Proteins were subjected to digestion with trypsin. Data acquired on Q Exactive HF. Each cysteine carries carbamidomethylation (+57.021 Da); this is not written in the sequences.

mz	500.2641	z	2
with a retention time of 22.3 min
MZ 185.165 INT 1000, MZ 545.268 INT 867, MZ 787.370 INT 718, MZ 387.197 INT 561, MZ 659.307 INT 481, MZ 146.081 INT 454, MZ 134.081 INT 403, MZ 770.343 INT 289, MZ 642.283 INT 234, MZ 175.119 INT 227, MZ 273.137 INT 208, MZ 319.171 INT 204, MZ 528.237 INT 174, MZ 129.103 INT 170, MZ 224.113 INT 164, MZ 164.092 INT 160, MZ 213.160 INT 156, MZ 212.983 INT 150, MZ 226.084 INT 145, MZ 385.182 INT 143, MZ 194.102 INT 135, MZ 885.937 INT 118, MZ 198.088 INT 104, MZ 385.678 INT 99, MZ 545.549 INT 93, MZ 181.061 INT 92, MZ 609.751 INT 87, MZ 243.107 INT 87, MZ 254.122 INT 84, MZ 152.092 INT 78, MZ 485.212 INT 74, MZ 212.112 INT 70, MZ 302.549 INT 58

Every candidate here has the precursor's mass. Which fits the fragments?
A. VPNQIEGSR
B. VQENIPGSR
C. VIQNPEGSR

C, which is VIQNPEGSR.

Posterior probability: 99%
Assignments: y1 at 175.119, a2 at 185.165, b2 at 213.160, internal QN at 243.107, y5^2 at 273.137, y3 at 319.171, y7-H2O^2 at 385.182, y7-NH3^2 at 385.678, y5-NH3 at 528.237, y5 at 545.268, y6-NH3 at 642.283, y6 at 659.307, y7-NH3 at 770.343, y7 at 787.370